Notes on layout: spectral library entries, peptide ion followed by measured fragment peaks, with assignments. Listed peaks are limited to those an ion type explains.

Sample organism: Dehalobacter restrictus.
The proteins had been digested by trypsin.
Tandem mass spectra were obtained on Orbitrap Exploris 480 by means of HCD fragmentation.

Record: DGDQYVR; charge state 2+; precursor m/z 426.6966
112.09 12% Imm-R-NH3
136.08 23% Imm-Y
145.06 40% a2
158.09 16% y1-NH3
173.06 41% b2
175.12 100% y1
257.16 12% y2-NH3
270.07 10% b3-H2O
274.19 52% y2
288.08 15% b3
437.25 78% y3
548.28 58% y4-NH3
565.31 63% y4
680.34 31% y5
Confidence: confident

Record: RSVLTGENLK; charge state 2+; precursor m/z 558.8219
129.10 42% y1-H2O
130.09 35% y1-NH3
147.11 62% y1
187.07 6% int(GE)
242.19 4% y2-H2O
260.20 21% y2
298.68 4% b6-H2O++
301.11 4% int(GEN)
343.21 5% b3
357.21 5% y3-NH3
374.24 12% y3
428.30 4% a4
456.29 16% b4
485.77 4% b9++
549.82 9% p-H2O++
550.31 27% p-NH3++
614.36 18% b6
661.35 6% y6
715.41 14% a7
726.38 4% b7-NH3
743.40 65% b7
829.45 14% a8
840.42 10% b8-NH3
857.45 100% b8
942.54 46% a9
953.51 4% b9-NH3
960.54 5% y9
970.53 28% b9
Confidence: confident

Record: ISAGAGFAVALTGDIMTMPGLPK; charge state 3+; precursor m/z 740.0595
120.08 36% Imm-F
129.10 14% y1-H2O
147.11 19% y1
155.08 15% int(PG)
183.11 14% b2-H2O
201.12 29% b2
226.15 12% y2-H2O
244.17 92% y2
268.17 20% int(PGL)
274.10 29% int(TGD)
511.32 100% y5
642.36 23% y6
675.34 21% b8
743.41 44% y7
774.41 20% b9
845.46 19% b10
874.45 46% y8
1159.58 16% y11
1231.63 12% b14
1260.63 14% y12
Confidence: confident

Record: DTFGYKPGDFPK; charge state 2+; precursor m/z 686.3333
120.08 84% Imm-F
129.10 59% y1-H2O
130.09 8% y1-NH3
136.08 15% Imm-Y
147.11 23% y1
189.09 25% a2
199.07 7% b2-H2O
217.08 24% b2
226.16 17% y2-H2O
244.17 79% y2
292.17 11% int(YK)
346.14 15% b3-H2O
391.23 27% y3
417.18 19% int(PGDF)
421.17 29% b4
504.76 9% y9++
545.27 23% y5-H2O
556.24 8% b10-NH3++
578.30 27% y10++
584.23 9% b5
628.82 9% y11++
642.33 7% y6-H2O
660.33 100% y6
677.83 6% p-NH3++
788.43 33% y7
951.49 13% y8
981.43 22% b9
1008.51 41% y9
1128.50 14% b10
1155.58 15% y10
Confidence: confident

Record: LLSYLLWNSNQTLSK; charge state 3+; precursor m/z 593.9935
129.10 28% y1-H2O
130.09 14% y1-NH3
136.08 24% Imm-Y
147.11 18% y1
159.09 100% Imm-W
199.18 68% a2
201.12 13% int(LS)
223.11 25% int(SY-CO)
227.18 32% b2
234.15 30% y2
251.10 42% int(SY)
277.15 10% int(YL)
296.20 11% b3-H2O
300.17 9% int(LW)
314.21 9% b3
346.18 16% int(LSY-H2O)
347.23 14% y3
364.19 46% int(LSY)
448.28 18% y4
459.26 28% b4-H2O
477.27 29% b4
562.36 10% a5
572.34 13% b5-H2O
576.34 9% y5
590.36 11% b5
690.38 16% y6
777.41 39% y7
873.45 8% y8-H2O
874.43 19% y8-NH3
891.45 46% y8
1060.51 14% y9-NH3
1077.53 20% y9
Confidence: confident

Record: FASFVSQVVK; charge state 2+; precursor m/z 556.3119
120.08 100% Imm-F
129.10 3% y1-H2O
130.09 3% y1-NH3
147.11 8% y1
159.08 2% int(AS)
191.12 47% a2
207.11 11% int(SF-CO)
216.10 5% int(SQ)
219.11 29% b2
219.15 2% int(FV-CO)
235.11 6% int(SF)
246.18 6% y2
247.14 2% int(FV)
288.13 8% b3-H2O
297.16 3% int(VSQ-H2O)
306.14 8% b3
315.17 10% int(VSQ)
334.18 5% int(SFV)
345.25 6% y3
414.23 7% int(VSQV)
462.23 2% int(FVSQ)
473.31 4% y4
560.34 25% y5
659.41 23% y6
806.48 10% y7
893.51 33% y8
946.54 2% y9-H2O
964.55 9% y9
Confidence: confident